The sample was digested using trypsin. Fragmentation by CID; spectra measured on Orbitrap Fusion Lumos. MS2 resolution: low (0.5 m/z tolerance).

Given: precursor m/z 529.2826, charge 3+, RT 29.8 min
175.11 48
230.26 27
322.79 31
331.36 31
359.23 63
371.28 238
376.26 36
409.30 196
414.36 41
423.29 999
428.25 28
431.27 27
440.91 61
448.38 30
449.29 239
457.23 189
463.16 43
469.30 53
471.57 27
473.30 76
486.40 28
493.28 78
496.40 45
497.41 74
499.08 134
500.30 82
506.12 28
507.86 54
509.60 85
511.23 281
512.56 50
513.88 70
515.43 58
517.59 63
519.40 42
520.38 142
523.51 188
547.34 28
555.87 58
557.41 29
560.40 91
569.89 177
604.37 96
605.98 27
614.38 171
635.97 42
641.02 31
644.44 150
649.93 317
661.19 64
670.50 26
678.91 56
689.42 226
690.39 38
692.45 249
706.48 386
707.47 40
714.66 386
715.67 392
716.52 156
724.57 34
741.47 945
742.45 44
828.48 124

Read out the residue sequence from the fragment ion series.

At charge 3+, a precursor m/z of 529.2826 gives a neutral mass of 1584.826 Da.

y series, reading in from the C-terminus, initial value water plus a proton (19.018):
y1 175.11: +156.09 = R
y3 448.38: +273.27 = possibly C(+57.02) + L/I, or S + W (order not shown)
y4 547.34: +98.96 = V
y5 644.44: +97.10 = P
y6 741.47: +97.03 = P
Gap from the last y ion to MH+: 844.36 = a stretch of undetermined residues

b ions, from the N-terminus, starting at a proton (1.007):
b1 359.23: +358.22 = E with the terminal +229.16
b2 473.30: +114.07 = N
b3 560.40: +87.10 = S
b4 689.42: +129.02 = E

Joining the ladders at b 689.42 and y 741.47: 155.95 = R

These singly charged ions give only part of the sequence: [+229.1629]-ENSERPPV(273.27 Da)R.

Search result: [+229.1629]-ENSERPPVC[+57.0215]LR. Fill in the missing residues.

C[+57.0215]L weighs 273.115, for the gap of 273.27.
Peptide mass: 1584.825 Da (calculated).

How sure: 0.99
Peaks accounted for: y1 +R = 175.11 | y3 +C[+57.0215]L = 448.38 | y4 +V = 547.34 | y5 +P = 644.44 | y5^2 = 322.79 | y6 +P = 741.47 | y6^2 = 371.28 | y7^2 +R = 449.29 | y8^2 +E = 513.88 | y9^2 +S = 557.41 | y10^2 +N = 614.38 | b1 +[+229.1629]-E = 359.23 | b2 +N = 473.30 | b3 +S = 560.40 | b4 +E = 689.42 | b5^2 +R = 423.29 | b7^2 +PP = 520.38 | b8^2 +V = 569.89 | b9^2 +C[+57.0215] = 649.93 | b10^2 +L = 706.48 | a1 = 331.36 | p-H2O^3 = 523.51 | b4 isotope = 690.39 | y6 isotope = 742.45